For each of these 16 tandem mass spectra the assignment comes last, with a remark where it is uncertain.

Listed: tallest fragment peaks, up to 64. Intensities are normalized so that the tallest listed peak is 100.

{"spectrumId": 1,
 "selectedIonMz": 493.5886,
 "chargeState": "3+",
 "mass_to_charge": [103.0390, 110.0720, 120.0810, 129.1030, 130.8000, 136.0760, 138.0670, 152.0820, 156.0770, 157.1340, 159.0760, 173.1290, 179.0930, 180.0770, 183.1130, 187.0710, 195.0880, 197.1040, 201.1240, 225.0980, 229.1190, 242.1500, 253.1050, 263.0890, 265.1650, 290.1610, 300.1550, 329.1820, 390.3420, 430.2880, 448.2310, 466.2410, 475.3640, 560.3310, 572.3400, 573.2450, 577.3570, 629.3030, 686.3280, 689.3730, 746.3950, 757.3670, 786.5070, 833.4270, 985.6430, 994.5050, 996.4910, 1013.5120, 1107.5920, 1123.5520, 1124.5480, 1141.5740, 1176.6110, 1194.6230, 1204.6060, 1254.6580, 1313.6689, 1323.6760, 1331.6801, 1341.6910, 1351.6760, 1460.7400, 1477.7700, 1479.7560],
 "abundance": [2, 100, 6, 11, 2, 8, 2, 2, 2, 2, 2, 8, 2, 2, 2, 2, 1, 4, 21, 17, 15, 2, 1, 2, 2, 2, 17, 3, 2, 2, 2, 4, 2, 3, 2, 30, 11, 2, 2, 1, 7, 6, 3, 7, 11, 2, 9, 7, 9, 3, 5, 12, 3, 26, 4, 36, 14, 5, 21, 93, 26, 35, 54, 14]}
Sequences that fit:
* HSIQYSGEVRRF, probability 99%
Calculated monoisotopic mass: 1477.7426 Da
Explained intensity: 57%
Bonds covered: 7 of 11
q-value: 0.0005
Precursor neutral mass: 1477.744 Da
Annotated peaks:
110.0720,imm(H)
120.0810,imm(F)
136.0760,imm(Y)
159.0760,internal GE-CO
173.1290,internal SI-CO
183.1130,internal SI-H2O
187.0710,internal GE
197.1040,a2
201.1240,internal SI
225.0980,b2
229.1190,internal EV
242.1500,internal IQ
329.1820,internal SIQ
448.2310,b4-H2O
466.2410,b4
560.3310,y4-NH3
577.3570,y4
629.3030,b5
689.3730,y5-NH3
746.3950,y6-NH3
833.4270,y7-NH3
996.4910,y8-NH3
1013.5120,y8
1124.5480,y9-NH3
1141.5740,y9
1254.6580,y10
1313.6689,b11
1323.6760,y11-H2O
1341.6910,y11

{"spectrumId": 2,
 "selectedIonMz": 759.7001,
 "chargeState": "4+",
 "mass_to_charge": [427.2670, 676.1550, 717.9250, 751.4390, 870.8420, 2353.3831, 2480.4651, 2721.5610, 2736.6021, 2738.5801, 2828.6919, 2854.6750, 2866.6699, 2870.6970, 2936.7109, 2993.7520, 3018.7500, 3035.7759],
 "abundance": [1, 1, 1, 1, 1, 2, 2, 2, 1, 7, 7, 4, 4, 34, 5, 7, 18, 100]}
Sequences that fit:
* VAKQEKKKKKTGRAKRRMQYNRRF, probability 55%
Precursor neutral mass: 3034.771 Da
Annotated peaks:
427.2670,b4
2480.4651,y19
2870.6970,b23
2936.7109,y23
3035.7759,p

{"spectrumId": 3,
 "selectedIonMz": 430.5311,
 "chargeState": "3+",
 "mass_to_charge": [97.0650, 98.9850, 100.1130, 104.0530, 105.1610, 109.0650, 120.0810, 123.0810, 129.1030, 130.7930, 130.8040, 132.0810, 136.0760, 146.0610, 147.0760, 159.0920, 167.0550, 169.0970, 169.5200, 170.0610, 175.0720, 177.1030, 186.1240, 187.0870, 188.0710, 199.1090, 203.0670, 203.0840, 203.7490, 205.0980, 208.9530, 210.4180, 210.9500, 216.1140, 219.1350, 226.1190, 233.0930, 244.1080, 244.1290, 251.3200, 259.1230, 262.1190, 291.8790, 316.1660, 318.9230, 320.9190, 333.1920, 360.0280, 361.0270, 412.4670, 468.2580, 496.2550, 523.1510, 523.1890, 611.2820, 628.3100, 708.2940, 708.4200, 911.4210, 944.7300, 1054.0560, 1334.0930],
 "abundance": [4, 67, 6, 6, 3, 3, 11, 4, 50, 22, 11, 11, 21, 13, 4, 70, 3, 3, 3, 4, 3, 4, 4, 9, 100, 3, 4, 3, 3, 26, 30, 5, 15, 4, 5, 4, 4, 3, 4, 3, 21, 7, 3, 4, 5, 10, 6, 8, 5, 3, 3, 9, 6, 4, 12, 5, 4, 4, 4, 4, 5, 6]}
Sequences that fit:
* KGFYDKDSSGW, probability 99%
Calculated monoisotopic mass: 1288.5724 Da
Explained intensity: 27%
Bonds covered: 6 of 10
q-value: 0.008
Precursor neutral mass: 1288.571 Da
Annotated peaks:
120.0810,imm(F)
136.0760,imm(Y)
159.0920,imm(W)
169.0970,b2-NH3
186.1240,b2
187.0870,y1-H2O
205.0980,y1
244.1080,y2-H2O
262.1190,y2
316.1660,b3-NH3
333.1920,b3
468.2580,a4
496.2550,b4
611.2820,b5

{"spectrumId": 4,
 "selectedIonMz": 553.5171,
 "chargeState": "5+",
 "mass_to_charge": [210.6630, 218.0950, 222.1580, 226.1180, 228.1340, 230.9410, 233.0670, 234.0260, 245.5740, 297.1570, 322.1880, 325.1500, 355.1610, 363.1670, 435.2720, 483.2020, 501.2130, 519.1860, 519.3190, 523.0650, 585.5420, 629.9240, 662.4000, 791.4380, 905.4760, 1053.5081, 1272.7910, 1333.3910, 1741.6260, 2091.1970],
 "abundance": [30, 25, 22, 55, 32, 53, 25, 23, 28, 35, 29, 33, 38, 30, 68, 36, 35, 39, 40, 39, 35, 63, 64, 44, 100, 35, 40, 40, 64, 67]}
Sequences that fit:
* RPKHPIKHQGLPQEVLNENLLRF, probability 90%
Calculated monoisotopic mass: 2762.5456 Da
Explained intensity: 30%
Bonds covered: 6 of 22
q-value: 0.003
Precursor neutral mass: 2762.549 Da
Annotated peaks:
322.1880,y2
355.1610,internal PQE
435.2720,y3
519.3190,b4
662.4000,y5
791.4380,y6
905.4760,y7

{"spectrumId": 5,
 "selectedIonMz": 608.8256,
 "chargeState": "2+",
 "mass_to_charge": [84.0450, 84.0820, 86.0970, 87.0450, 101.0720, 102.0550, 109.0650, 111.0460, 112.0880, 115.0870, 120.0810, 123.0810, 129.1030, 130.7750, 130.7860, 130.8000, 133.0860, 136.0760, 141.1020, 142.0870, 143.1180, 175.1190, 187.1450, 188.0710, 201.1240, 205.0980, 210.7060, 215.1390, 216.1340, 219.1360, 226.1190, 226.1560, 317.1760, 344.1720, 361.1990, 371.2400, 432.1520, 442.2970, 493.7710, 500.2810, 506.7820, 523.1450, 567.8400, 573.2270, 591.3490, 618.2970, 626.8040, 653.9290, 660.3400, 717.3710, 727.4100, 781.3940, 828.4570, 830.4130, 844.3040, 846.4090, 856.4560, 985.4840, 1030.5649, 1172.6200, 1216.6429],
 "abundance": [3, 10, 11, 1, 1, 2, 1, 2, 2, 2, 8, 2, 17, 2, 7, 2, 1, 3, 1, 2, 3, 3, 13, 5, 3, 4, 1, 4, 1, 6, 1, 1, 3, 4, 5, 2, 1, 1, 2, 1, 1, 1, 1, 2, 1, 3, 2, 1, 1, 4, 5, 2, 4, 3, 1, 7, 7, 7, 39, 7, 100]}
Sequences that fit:
* TLREVQERW, probability 99%
Calculated monoisotopic mass: 1215.6360 Da
Explained intensity: 55%
Bonds covered: 7 of 8
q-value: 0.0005
Precursor neutral mass: 1215.637 Da
Annotated peaks:
84.0450,imm(E-H2O)
86.0970,imm(L/I)
101.0720,imm(Q)
102.0550,imm(E)
112.0880,imm(R-NH3)
187.1450,a2
205.0980,y1
215.1390,b2
344.1720,y2-NH3
361.1990,y2
371.2400,b3
500.2810,b4
506.7820,b8^2
618.2970,y4
717.3710,y5
727.4100,b6
828.4570,a7
846.4090,y6
856.4560,b7
985.4840,y7-NH3
1216.6429,p

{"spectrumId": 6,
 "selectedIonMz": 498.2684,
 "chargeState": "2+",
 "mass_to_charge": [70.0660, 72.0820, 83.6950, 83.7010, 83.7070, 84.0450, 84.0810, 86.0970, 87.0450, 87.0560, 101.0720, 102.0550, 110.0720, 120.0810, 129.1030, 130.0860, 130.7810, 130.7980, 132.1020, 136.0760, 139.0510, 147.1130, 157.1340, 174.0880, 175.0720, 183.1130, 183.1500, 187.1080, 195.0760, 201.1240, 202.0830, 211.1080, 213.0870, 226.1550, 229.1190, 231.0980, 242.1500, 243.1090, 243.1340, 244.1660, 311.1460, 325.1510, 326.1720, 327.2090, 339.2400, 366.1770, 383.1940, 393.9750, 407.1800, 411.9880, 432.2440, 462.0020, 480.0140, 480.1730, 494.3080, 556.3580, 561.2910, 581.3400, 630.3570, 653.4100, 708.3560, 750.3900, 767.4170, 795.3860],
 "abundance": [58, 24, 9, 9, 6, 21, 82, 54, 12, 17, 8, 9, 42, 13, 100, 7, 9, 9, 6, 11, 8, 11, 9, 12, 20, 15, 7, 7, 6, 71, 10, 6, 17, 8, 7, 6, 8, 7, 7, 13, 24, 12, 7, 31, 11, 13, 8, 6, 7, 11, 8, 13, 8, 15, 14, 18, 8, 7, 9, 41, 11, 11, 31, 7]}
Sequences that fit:
* DLHKQNQL, probability 55%
Precursor neutral mass: 994.522 Da
Annotated peaks:
84.0450,imm(Q-NH3)
84.0810,imm(K-NH3)
86.0970,imm(L/I)
87.0560,imm(N)
101.0720,imm(Q)
110.0720,imm(H)
132.1020,y1
201.1240,a2
211.1080,b2-H2O
229.1190,b2
242.1500,y2-H2O
243.1340,y2-NH3
366.1770,b3
432.2440,y7-NH3^2
630.3570,y5
750.3900,y6-NH3
767.4170,y6

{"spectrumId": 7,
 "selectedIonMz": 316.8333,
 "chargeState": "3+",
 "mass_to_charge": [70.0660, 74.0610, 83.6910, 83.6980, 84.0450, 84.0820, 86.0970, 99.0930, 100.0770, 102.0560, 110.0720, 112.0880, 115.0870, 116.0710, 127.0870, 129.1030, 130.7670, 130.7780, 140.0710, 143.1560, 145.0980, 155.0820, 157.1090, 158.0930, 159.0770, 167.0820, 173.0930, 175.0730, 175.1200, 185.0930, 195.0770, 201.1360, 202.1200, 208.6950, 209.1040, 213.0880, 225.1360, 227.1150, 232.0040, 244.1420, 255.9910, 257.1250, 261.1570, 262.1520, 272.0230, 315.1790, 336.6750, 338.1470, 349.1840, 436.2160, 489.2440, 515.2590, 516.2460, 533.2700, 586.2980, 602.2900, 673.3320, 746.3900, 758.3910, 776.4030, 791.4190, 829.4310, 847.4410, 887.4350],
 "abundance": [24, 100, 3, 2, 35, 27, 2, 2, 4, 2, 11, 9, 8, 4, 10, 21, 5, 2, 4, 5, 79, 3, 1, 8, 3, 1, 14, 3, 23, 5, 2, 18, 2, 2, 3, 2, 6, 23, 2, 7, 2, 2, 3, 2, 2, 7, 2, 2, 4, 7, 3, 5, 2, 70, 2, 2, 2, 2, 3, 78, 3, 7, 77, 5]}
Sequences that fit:
* TASRPSSSR, probability 99%
Calculated monoisotopic mass: 947.4785 Da
Explained intensity: 70%
Bonds covered: 7 of 8
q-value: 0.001
Precursor neutral mass: 947.478 Da
Annotated peaks:
70.0660,imm(P)
74.0610,a1
112.0880,imm(R-NH3)
145.0980,a2
155.0820,b2-H2O
157.1090,y1-H2O
158.0930,y1-NH3
159.0770,internal AS
167.0820,internal PS-H2O
173.0930,b2
175.0730,internal SS
175.1200,y1
185.0930,internal PS
244.1420,y2-H2O
262.1520,y2
315.1790,internal ASR
336.6750,y6-NH3^2
349.1840,y3
436.2160,y4
515.2590,y5-H2O
516.2460,y5-NH3
533.2700,y5
758.3910,y7-H2O
776.4030,y7
829.4310,y8-H2O
847.4410,y8

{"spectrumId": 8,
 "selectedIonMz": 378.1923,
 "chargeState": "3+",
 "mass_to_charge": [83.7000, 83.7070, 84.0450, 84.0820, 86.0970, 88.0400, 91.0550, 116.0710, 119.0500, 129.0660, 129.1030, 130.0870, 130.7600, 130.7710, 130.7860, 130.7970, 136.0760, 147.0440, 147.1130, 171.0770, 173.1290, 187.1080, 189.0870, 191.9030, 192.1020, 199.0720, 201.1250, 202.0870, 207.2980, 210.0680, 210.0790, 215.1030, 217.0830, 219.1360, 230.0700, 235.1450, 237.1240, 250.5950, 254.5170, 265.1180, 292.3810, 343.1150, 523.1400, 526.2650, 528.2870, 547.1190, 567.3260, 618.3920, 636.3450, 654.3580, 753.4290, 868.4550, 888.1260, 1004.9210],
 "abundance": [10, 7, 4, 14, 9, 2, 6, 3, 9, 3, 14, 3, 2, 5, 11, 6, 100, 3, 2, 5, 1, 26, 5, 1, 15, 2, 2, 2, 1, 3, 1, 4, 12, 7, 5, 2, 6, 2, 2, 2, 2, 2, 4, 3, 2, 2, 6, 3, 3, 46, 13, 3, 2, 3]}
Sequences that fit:
* YTDVSTRYK, probability 99%
Calculated monoisotopic mass: 1131.5560 Da
Explained intensity: 65%
Bonds covered: 5 of 8
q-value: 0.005
Precursor neutral mass: 1131.555 Da
Annotated peaks:
84.0820,imm(K-NH3)
88.0400,imm(D)
129.1030,y1-H2O
130.0870,y1-NH3
136.0760,imm(Y)
147.1130,y1
171.0770,internal ST-H2O
187.1080,internal VS
189.0870,internal ST
199.0720,internal TD-H2O
215.1030,internal DV
217.0830,internal TD
237.1240,a2
265.1180,b2
567.3260,y4
636.3450,y5-H2O
654.3580,y5
753.4290,y6
868.4550,y7

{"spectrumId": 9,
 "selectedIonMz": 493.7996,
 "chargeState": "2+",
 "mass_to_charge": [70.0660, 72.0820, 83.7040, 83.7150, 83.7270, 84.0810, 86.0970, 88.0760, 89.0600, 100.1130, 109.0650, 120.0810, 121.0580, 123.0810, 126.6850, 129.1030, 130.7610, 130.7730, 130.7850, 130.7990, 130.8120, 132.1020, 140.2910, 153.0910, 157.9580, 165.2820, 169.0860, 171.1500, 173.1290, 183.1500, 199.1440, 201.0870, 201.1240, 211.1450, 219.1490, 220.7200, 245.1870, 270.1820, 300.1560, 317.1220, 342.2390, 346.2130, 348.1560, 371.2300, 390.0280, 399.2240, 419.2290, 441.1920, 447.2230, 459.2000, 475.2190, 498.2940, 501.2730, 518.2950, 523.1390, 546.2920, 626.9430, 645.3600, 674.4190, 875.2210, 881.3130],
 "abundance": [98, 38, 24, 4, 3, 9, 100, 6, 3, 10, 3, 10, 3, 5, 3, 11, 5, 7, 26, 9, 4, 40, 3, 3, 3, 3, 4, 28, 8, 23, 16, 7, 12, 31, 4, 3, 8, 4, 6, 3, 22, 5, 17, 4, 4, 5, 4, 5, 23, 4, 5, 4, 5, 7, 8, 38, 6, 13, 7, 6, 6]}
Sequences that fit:
* VVAEFVPLI, probability 99%
Calculated monoisotopic mass: 985.5848 Da
Explained intensity: 68%
Bonds covered: 7 of 8
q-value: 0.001
Precursor neutral mass: 985.585 Da
Annotated peaks:
70.0660,imm(P)
72.0820,imm(V)
86.0970,imm(L/I)
120.0810,imm(F)
132.1020,y1
171.1500,a2
183.1500,internal PL-CO
199.1440,b2
201.0870,internal AE
211.1450,internal PL
245.1870,y2
270.1820,b3
300.1560,internal VAE
342.2390,y3
348.1560,internal AEF
371.2300,a4
399.2240,b4
447.2230,internal VAEF
518.2950,a5
546.2920,b5
645.3600,b6

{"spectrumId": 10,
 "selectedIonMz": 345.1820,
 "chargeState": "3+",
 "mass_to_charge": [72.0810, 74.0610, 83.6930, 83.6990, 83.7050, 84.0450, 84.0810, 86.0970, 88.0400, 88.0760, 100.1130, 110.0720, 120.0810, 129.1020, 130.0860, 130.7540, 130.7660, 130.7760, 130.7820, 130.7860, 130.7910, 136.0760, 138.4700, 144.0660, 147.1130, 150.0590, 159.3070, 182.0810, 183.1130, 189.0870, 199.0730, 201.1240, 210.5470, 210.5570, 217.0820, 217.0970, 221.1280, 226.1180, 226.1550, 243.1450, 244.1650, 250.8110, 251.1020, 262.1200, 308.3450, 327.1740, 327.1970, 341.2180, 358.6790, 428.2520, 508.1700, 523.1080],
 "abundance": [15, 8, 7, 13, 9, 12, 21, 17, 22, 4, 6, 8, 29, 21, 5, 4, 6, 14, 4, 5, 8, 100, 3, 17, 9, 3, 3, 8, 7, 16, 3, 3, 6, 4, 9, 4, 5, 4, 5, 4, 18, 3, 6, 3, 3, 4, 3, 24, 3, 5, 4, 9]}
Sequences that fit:
* DTFNKSPPK, probability 99%
Calculated monoisotopic mass: 1032.5240 Da
Explained intensity: 36%
Bonds covered: 5 of 8
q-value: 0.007
Precursor neutral mass: 1032.524 Da
Annotated peaks:
74.0610,y1^2
84.0810,imm(K-NH3)
88.0400,a1
120.0810,imm(F)
129.1020,y1-H2O
130.0860,y1-NH3
147.1130,y1
189.0870,a2
199.0730,b2-H2O
217.0820,b2
226.1550,y2-H2O
244.1650,y2
341.2180,y3
428.2520,y4

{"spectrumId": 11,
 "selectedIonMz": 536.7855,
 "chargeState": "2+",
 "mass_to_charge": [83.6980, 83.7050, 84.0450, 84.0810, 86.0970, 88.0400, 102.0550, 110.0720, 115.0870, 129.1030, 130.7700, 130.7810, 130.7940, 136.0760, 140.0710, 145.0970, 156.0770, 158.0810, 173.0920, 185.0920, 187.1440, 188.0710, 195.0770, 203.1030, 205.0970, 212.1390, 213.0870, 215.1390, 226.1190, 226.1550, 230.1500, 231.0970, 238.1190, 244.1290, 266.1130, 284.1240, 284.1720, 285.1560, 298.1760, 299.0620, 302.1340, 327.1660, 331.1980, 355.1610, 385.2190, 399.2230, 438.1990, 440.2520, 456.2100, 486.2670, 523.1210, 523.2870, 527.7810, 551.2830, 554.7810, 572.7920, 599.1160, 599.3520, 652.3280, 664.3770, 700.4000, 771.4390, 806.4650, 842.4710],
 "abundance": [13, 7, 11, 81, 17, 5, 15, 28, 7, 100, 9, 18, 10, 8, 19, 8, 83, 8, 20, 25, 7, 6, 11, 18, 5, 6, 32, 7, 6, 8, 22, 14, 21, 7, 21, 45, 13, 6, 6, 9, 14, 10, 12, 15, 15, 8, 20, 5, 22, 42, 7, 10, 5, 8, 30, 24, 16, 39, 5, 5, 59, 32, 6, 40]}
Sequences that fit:
* ETAATLTTKH, probability 99%
Calculated monoisotopic mass: 1071.5560 Da
Explained intensity: 61%
Bonds covered: 8 of 9
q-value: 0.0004
Precursor neutral mass: 1071.556 Da
Annotated peaks:
84.0450,imm(E-H2O)
84.0810,imm(K-NH3)
86.0970,imm(L/I)
102.0550,a1
110.0720,imm(H)
145.0970,internal TA-CO
156.0770,y1
173.0920,internal TA
187.1440,internal TL-CO
203.1030,a2
212.1390,internal TK-H2O
213.0870,b2-H2O
215.1390,internal TL
226.1190,internal TAA-H2O
230.1500,internal TK
231.0970,b2
244.1290,internal TAA
284.1240,b3-H2O
284.1720,y2
302.1340,b3
331.1980,internal TTK
355.1610,b4-H2O
385.2190,y3
456.2100,b5-H2O
486.2670,y4
527.7810,p-H2O^2
599.3520,y5
700.4000,y6
771.4390,y7
842.4710,y8

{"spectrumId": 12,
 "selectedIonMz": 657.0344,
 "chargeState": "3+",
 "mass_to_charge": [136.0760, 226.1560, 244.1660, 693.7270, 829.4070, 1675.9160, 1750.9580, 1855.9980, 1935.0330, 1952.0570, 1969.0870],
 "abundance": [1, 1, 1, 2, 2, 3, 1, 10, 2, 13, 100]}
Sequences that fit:
* HRNGIKKPRSQRYESL, probability 60%
Precursor neutral mass: 1968.081 Da
Annotated peaks:
136.0760,imm(Y)
1675.9160,y14
1750.9580,b14
1969.0870,p

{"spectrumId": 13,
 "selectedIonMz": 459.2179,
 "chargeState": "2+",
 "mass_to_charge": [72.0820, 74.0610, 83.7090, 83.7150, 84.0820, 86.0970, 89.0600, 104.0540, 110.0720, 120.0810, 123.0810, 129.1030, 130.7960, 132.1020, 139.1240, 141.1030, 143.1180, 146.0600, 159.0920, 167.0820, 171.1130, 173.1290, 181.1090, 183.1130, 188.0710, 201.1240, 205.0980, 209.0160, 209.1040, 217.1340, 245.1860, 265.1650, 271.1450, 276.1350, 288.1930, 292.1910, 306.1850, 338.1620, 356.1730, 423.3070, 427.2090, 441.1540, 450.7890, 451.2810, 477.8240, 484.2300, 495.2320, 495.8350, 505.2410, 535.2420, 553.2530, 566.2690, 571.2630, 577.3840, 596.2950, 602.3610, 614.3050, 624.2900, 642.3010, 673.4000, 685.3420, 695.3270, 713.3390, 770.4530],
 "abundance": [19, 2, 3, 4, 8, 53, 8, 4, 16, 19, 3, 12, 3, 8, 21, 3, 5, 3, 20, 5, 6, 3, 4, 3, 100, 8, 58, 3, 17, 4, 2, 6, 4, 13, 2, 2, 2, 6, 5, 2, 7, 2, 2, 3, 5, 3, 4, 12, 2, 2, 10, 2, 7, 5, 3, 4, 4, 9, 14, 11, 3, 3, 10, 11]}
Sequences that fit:
* HAFAGSAAW, probability 99%
Calculated monoisotopic mass: 916.4192 Da
Explained intensity: 38%
Bonds covered: 7 of 8
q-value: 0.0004
Precursor neutral mass: 916.421 Da
Annotated peaks:
110.0720,imm(H)
120.0810,imm(F)
159.0920,imm(W)
181.1090,a2
205.0980,y1
209.1040,b2
276.1350,y2
338.1620,b3-H2O
356.1730,b3
427.2090,b4
484.2300,b5
553.2530,b6-H2O
571.2630,b6
614.3050,a7
624.2900,b7-H2O
642.3010,b7
685.3420,a8
695.3270,b8-H2O
713.3390,b8

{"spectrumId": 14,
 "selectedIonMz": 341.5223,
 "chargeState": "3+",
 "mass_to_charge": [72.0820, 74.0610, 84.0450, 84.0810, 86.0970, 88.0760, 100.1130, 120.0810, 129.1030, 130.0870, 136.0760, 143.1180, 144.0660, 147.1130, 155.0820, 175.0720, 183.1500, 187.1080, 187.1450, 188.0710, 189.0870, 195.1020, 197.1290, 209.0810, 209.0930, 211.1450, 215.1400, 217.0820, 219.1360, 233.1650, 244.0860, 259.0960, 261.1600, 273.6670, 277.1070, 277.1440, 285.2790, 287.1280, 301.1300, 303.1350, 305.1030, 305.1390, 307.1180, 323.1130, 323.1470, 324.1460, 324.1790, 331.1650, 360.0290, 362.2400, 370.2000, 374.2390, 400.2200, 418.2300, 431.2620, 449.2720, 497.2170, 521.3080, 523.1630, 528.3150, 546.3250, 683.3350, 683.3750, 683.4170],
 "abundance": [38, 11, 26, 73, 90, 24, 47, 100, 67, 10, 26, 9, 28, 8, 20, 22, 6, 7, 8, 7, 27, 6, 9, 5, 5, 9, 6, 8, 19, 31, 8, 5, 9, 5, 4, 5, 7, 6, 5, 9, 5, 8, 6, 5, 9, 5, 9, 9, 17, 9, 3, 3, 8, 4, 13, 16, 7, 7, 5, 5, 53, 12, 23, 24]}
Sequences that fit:
* DTLFPSSKK, probability 99%
Calculated monoisotopic mass: 1021.5444 Da
Explained intensity: 46%
Bonds covered: 5 of 8
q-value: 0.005
Precursor neutral mass: 1021.545 Da
Annotated peaks:
74.0610,y1^2
84.0810,imm(K-NH3)
86.0970,imm(L/I)
120.0810,imm(F)
129.1030,y1-H2O
130.0870,y1-NH3
147.1130,y1
189.0870,a2
217.0820,b2
273.6670,y5^2
362.2400,y3
400.2200,internal PSSK
431.2620,y4-H2O
449.2720,y4
528.3150,y5-H2O
546.3250,y5

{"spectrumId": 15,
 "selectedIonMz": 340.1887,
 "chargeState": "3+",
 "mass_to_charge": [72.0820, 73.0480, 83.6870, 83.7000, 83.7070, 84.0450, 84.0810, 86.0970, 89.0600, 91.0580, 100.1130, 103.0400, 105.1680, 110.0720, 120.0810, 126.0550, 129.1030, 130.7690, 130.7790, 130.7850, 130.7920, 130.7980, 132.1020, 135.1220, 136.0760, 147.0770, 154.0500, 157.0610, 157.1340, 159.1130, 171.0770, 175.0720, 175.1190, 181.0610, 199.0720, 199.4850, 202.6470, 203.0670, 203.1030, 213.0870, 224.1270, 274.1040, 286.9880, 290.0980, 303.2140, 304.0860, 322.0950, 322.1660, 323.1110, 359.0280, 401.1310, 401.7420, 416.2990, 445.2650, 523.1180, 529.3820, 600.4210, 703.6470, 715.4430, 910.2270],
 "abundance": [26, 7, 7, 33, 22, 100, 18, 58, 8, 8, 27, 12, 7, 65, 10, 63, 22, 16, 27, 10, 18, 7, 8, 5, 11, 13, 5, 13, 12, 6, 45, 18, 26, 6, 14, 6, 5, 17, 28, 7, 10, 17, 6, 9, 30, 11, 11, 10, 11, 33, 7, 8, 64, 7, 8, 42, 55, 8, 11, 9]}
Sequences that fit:
* ESSDALLKR, probability 99%
Calculated monoisotopic mass: 1017.5455 Da
Explained intensity: 39%
Bonds covered: 8 of 8
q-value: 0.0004
Precursor neutral mass: 1017.544 Da
Annotated peaks:
84.0450,imm(E-H2O)
84.0810,imm(K-NH3)
86.0970,imm(L/I)
175.1190,y1
199.0720,b2-H2O
274.1040,internal SDA
290.0980,internal SSD
303.2140,y2
401.1310,b4-H2O
401.7420,y7^2
416.2990,y3
445.2650,y8^2
529.3820,y4
600.4210,y5
715.4430,y6

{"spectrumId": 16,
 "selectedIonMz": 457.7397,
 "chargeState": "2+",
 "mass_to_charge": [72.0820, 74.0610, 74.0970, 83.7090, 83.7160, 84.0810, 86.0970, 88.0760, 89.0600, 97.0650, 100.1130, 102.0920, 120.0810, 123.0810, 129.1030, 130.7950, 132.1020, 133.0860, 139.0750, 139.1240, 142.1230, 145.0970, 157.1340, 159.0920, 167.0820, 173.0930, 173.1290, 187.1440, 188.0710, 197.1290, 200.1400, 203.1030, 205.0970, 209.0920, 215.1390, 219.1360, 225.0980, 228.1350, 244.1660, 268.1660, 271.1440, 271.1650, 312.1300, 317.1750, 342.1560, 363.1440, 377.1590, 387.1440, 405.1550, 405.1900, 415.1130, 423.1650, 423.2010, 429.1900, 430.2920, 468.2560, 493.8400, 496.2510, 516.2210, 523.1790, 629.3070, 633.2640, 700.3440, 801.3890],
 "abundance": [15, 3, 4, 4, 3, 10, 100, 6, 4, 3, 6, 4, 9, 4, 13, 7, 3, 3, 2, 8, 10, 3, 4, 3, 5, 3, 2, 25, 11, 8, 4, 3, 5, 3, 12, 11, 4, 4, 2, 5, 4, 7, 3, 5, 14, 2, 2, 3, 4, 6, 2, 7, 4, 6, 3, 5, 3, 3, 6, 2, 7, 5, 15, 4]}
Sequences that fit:
* ITALSSHW, probability 99%
Calculated monoisotopic mass: 913.4658 Da
Explained intensity: 49%
Bonds covered: 7 of 7
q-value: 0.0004
Precursor neutral mass: 913.465 Da
Annotated peaks:
74.0610,imm(T)
86.0970,imm(L/I)
145.0970,internal TA-CO
159.0920,imm(W)
173.0930,internal TA
187.1440,a2
197.1290,b2-H2O
205.0970,y1
215.1390,b2
225.0980,internal SH
268.1660,b3-H2O
312.1300,internal SSH
342.1560,y2
429.1900,y3
516.2210,y4
629.3070,y5
700.3440,y6
801.3890,y7

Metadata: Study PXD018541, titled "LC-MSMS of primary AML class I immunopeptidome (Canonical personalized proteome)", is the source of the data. Derived from Homo sapiens. These peptides were analyzed without prior protease digestion. Acquisition was done on Q Exactive HF.